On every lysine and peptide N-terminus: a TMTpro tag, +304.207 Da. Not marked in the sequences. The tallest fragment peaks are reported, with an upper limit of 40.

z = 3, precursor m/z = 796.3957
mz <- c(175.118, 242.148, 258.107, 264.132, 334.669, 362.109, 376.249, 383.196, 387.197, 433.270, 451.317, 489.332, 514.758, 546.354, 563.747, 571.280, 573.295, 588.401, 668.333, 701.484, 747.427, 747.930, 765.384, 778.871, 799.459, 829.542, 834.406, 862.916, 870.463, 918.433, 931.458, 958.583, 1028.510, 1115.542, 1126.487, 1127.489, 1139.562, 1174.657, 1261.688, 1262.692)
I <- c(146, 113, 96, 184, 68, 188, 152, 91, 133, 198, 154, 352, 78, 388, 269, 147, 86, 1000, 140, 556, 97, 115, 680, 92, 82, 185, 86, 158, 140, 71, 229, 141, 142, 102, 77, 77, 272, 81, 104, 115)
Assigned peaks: b3+ at 588.401 | y7+ at 765.384 | b4+ at 701.484 | b2+ at 489.332 | y10++ at 563.747 | y9-H3PO4+ at 931.458 | internal PPS[Phospho] at 362.109 | b5+ at 829.542 | b1+ at 376.249 | y5+ at 571.280 | y1+ at 175.118 | y10-H3PO4+ at 1028.510 | b6+ at 958.583 | y6+ at 668.333 | y3+ at 387.197 | b9+ 13C at 1262.692 | internal IQ at 242.148 | b9+ at 1261.688 | y11-H3PO4+ at 1115.542 | internal QE at 258.107 | y7++ at 383.196 | y8-H3PO4+ at 834.406 | b8+ at 1174.657 | y10-H3PO4++ at 514.758 | y10+ 13C at 1127.489 | y10+ at 1126.487 | y6++ at 334.669
Rank 1: ALVIQESESPPS[Phospho]PPPSPDR
How sure: 99%
PTMs: phosphorylation on S12; Intensity explained: 73%; Bonds covered: 13 of 18; Observed mass: 2386.165 Da; Order taken from the database: S7-E8, P10-S12, P15-S16, P17-D18

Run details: Conditions of this sample: fraction: 5. Enzyme: trypsin. Fragmentation: HCD.